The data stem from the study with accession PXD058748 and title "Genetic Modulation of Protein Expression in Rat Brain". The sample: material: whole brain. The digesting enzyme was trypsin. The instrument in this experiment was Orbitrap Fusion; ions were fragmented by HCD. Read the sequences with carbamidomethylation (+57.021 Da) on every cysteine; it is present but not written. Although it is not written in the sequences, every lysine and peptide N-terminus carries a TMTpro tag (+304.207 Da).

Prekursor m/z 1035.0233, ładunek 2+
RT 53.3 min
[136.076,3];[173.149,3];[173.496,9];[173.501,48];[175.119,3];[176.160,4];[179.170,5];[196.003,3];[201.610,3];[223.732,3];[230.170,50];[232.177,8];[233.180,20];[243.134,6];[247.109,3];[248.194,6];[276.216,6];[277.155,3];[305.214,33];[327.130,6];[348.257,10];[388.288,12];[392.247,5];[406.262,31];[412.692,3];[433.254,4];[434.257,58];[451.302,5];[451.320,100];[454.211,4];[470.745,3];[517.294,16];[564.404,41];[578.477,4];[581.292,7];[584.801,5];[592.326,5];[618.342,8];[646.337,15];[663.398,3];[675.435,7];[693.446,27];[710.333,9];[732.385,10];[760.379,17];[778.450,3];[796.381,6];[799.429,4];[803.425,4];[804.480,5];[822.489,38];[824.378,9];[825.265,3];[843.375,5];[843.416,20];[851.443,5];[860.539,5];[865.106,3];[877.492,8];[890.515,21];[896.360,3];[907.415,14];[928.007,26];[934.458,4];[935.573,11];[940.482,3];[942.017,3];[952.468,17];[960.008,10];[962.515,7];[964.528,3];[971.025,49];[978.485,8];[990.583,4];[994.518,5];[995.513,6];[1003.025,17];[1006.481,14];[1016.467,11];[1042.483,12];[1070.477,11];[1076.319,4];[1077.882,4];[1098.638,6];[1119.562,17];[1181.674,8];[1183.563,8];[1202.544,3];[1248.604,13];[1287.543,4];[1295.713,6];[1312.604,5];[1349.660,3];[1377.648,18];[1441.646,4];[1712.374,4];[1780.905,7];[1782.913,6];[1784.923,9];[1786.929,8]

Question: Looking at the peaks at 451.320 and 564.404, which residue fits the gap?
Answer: The gap is 113.084, which matches leucine or isoleucine (L/I), residue mass 113.084.

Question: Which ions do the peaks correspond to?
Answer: 451.320 -> y1 +K; 564.404 -> y2 +L; 693.446 -> y3 +E; 822.489 -> y4 +E; 935.573 -> y5 +I; 1098.638 -> y6 +Y; 434.257 -> b1 +E; 581.292 -> b2 +M[+15.9949]; 710.333 -> b3 +E; 824.378 -> b4 +N; 675.435 -> y3-H2O; 804.480 -> y4-H2O; 1181.674 -> y7-CH4SO; 1295.713 -> y8-CH4SO; 517.294 -> b2-CH4SO; 646.337 -> b3-CH4SO; 760.379 -> b4-CH4SO; 907.415 -> b5-CH4SO; 1070.477 -> b6-CH4SO; 1183.563 -> b7-CH4SO; 1312.604 -> b8-CH4SO; 1441.646 -> b9-CH4SO; 406.262 -> a1; 796.381 -> a4; 1003.025 -> p-CH4SO^2; 136.076 -> immonium Y; 305.214 -> whole tag

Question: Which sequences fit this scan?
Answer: EM[+15.9949]ENM[+15.9949]YIEELK
Confidence in the match: 0.99